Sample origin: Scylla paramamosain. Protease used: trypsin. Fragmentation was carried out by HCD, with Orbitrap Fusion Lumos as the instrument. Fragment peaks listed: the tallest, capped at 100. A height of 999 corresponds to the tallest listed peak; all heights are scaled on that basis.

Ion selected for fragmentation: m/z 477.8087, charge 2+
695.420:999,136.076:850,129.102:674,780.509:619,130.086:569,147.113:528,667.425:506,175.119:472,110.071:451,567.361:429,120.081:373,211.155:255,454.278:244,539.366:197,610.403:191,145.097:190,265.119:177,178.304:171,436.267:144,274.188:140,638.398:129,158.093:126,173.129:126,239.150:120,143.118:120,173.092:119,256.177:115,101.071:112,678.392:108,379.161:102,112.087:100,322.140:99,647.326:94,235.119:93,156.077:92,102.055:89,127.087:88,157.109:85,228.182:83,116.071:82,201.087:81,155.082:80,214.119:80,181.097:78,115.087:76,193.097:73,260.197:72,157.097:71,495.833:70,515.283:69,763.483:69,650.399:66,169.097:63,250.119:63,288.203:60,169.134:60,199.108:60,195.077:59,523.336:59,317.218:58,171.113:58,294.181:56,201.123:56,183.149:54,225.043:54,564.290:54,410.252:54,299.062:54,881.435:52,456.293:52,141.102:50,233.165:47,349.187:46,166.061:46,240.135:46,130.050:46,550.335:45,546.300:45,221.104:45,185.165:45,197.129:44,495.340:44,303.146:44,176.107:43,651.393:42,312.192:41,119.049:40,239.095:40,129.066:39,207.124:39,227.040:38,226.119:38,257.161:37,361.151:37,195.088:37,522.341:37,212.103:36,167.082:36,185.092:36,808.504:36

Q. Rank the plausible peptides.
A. RVPTLAGIK (secure)

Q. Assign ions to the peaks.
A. 112.087 [imm R-NH3], 129.102 [y1-H2O], 130.086 [y1-NH3], 147.113 [y1], 228.182 [a2], 239.150 [b2-NH3], 256.177 [b2], 260.197 [y2], 294.181 [internal-PTL-H2O], 312.192 [internal-PTL], 317.218 [y3], 436.267 [b4-H2O], 454.278 [b4], 539.366 [a5], 550.335 [b5-NH3], 567.361 [b5], 610.403 [a6], 638.398 [b6], 667.425 [a7], 678.392 [b7-NH3], 695.420 [b7], 780.509 [a8], 808.504 [b8]

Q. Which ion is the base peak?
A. m/z 695.420: b7, the first 7 residues (RVPTLAG), charge 1+.

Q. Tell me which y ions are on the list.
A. y1, y2 and y3.

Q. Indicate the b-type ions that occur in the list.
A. b2, b4, b5, b6, b7 and b8.